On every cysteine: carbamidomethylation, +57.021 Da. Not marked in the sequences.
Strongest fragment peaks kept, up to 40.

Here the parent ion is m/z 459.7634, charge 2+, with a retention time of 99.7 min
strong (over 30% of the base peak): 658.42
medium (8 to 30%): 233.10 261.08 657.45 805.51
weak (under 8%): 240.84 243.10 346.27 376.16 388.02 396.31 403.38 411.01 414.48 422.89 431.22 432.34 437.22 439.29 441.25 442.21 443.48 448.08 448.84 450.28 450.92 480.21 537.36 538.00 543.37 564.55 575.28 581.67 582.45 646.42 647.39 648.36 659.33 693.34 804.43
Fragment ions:
m/z 396.31: y(4)
m/z 543.37: y(5) +F
m/z 658.42: y(6) +D
m/z 805.51: y(7) +F
m/z 261.08: b(2) +IF
m/z 376.16: b(3) +D
m/z 243.10: b(2)-H2O
m/z 233.10: a(2)
m/z 450.92: precursor-H2O^2
m/z 659.33: y(6)+i
Top hit: IFDFGIAK(+8.01)
How sure: confident
Formula: C39[13C]6H67N7[15N]2O11
Bonds covered: 4 of 7
Protein's organism: Staphylococcus aureus
Order taken from the database: G5-K8

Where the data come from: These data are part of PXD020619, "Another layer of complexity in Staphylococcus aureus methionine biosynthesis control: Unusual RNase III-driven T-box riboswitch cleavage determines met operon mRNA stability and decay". The biological source of the sample is Staphylococcus aureus subsp. aureus str. Newman. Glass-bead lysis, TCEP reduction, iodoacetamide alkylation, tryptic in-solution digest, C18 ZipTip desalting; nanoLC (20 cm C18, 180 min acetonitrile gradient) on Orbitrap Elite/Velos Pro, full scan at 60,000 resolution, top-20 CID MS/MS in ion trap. enzyme=trypsin. Fragmentation used: CID. MS2 resolution: low (0.5 m/z tolerance).